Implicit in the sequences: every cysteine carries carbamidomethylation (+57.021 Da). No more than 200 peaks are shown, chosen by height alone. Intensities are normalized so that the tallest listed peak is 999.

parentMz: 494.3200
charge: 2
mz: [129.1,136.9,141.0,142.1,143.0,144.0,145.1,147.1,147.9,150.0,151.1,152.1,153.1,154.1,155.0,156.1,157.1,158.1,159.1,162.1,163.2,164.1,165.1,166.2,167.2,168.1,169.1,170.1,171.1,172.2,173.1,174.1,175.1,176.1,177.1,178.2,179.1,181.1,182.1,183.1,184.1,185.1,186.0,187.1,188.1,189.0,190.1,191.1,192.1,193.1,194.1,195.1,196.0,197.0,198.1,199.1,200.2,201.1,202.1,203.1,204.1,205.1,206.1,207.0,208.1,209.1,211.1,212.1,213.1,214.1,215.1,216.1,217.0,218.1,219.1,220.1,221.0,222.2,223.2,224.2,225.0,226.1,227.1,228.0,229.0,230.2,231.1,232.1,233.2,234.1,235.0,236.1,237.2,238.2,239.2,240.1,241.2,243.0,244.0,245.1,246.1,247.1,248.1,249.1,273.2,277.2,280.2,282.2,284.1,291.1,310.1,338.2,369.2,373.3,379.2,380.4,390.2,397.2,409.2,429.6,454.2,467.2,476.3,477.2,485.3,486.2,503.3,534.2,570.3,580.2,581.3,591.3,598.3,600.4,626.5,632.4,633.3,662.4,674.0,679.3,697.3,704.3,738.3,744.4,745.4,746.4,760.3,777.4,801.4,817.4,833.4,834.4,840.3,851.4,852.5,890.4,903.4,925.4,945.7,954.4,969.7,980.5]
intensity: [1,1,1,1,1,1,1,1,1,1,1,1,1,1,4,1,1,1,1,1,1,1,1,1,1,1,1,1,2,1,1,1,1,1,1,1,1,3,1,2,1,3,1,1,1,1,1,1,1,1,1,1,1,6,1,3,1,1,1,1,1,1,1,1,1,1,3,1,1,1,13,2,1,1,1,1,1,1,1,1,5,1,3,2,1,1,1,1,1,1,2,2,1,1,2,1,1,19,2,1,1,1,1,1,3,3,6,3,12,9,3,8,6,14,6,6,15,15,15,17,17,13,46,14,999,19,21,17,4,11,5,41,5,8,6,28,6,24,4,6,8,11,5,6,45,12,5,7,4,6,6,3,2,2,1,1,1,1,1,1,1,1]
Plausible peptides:
1. ELLEIVK(+8.01)K(+8.01) - 0.90
Mods: a heavy SILAC label on K7 and a heavy SILAC label on K8 | Molecular formula: C33[13C]12H82N6[15N]4O13 | Theoretical neutral mass: 986.6347 Da | Cleavages seen: 3 of 7 | From protein: S-adenosylmethionine synthase isoform type-2 (MAT2A, P31153) | Residues: 344-351 | Species: Homo sapiens | Measured neutral mass: 986.625 Da | Order not shown by the fragments: E1-L2, I5-K8
Fragment assignments: p-H2O++ 485.3; y4 503.3; y5 632.4; y5 isotope 633.3; y6 745.4; y6 isotope 746.4

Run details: Biological source: Homo sapiens. Recorded for this sample: strain: 293T; material: cell lysate; extract: streptavidin affinity purification. The proteins underwent trypsin digestion. MS instrument: LTQ Orbitrap Velos. Fragment tolerance: 0.5 m/z.